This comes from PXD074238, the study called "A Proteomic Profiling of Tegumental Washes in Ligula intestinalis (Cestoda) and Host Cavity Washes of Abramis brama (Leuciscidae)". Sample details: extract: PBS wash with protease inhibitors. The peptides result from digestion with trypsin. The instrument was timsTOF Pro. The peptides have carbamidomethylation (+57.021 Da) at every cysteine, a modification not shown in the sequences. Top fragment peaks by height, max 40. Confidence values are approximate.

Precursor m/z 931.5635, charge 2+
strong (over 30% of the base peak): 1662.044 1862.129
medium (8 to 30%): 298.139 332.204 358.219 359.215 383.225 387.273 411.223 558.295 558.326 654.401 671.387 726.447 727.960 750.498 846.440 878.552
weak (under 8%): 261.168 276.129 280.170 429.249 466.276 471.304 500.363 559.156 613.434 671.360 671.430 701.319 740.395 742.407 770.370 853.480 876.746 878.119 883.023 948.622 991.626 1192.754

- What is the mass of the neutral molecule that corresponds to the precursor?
  In daltons, 1861.112, from (m/z − 1.00728) × 2.

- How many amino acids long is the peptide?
  16 residues long.

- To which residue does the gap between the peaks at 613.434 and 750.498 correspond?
  Between the peaks lies a gap of 137.064, matching histidine (H), for which the residue mass is 137.059.

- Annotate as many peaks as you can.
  [(387.273, "y(3) +LVR"), (500.363, "y(4) +L"), (613.434, "y(5) +L"), (750.498, "y(6) +H"), (878.552, "y(7) +Q"), (991.626, "y(8) +L"), (726.447, "y(12)(2+)"), (1662.044, "y(14) +PL"), (298.139, "b(3) +AEP"), (411.223, "b(4) +L"), (558.295, "b(5) +F"), (671.387, "b(6) +L"), (740.395, "b(7)-18"), (853.480, "b(8)-18"), (383.225, "a(4)"), (1862.129, "prec"), (558.326, "internal-PLFLS")]

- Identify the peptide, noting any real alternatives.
  AEPLFLSLLQHLLLVR (0.99)

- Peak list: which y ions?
  y3, y4, y5, y6, y7, y8, y12 and y14.

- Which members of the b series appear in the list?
  b3, b4, b5 and b6.

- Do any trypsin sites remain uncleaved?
  None.

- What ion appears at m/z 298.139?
  For m/z 298.139, the assignment is b(3): the first 3 residues (AEP), charge 1+.